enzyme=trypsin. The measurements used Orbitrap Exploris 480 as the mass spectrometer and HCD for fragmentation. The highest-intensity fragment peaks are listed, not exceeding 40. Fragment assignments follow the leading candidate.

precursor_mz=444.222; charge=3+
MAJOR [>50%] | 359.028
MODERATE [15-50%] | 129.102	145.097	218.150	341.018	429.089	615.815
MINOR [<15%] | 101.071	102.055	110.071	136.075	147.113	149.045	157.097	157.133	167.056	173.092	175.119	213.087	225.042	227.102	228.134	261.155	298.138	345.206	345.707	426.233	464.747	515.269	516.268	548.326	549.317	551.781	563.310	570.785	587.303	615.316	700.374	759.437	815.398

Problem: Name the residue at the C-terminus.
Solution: The residue is arginine (R).

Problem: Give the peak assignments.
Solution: 102.055 is E immonium, 110.071 is H immonium, 145.097 is a2, 173.092 is b2, 175.119 is y1, 464.747 is y8^2, 515.269 is y9^2, 516.268 is b5, 563.310 is y5, 570.785 is y10-H2O^2, 615.316 is y11^2, 700.374 is y6, 815.398 is y7

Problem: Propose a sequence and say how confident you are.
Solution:
  TAETIDHSTLSR (0.90)

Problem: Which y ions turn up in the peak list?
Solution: y1, y5, y6, y7, y8, y9 and y11.